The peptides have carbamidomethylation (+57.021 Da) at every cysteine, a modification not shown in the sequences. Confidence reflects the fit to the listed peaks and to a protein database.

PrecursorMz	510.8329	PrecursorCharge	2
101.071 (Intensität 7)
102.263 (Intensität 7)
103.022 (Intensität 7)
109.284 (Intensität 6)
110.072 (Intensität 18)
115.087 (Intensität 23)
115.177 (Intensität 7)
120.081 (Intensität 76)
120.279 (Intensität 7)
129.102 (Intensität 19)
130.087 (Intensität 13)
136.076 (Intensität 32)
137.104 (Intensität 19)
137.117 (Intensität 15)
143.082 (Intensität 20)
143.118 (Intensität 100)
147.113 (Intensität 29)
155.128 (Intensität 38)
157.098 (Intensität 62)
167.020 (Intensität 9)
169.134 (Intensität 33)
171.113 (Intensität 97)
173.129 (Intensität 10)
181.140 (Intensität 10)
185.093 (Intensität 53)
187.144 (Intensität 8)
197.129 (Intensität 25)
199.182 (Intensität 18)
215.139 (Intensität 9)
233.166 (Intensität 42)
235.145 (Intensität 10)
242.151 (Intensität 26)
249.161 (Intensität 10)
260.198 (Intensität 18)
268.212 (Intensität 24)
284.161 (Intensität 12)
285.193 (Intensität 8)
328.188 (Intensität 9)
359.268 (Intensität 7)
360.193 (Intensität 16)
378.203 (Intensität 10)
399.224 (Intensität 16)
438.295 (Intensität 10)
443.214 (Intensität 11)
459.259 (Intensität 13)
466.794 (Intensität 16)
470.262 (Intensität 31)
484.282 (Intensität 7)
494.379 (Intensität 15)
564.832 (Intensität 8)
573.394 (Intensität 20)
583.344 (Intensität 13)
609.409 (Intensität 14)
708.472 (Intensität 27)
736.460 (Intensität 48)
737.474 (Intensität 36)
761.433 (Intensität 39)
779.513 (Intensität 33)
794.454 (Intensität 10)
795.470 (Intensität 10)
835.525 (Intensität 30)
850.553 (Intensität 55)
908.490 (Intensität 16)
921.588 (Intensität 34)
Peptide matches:
* VAAAVDLIIK[Label:13C(6)15N(2)] - 0.99
Mass error: +4.1 ppm; Backbone bonds with an ion: 8 of 9; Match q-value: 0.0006; Protein: Fatty acid synthase (FASN, P49327); Species: Homo sapiens; Observed mass: 1019.651 Da; Stretches of unproven order: none
Labelled peaks: {"155.128": "y1 +K[Label:13C(6)15N(2)]", "268.212": "y2 +I", "494.379": "y4 +LI", "609.409": "y5 +D", "708.472": "y6 +V", "779.513": "y7 +A", "850.553": "y8 +A", "921.588": "y9 +A", "171.113": "b2 +VA", "242.151": "b3 +A", "137.117": "y1-H2O", "143.118": "a2", "328.188": "int VDL", "399.224": "int AVDL"}

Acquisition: Sample species: Homo sapiens. Proteolytic enzyme: trypsin. The spectra come from Q Exactive, and fragmentation was by HCD.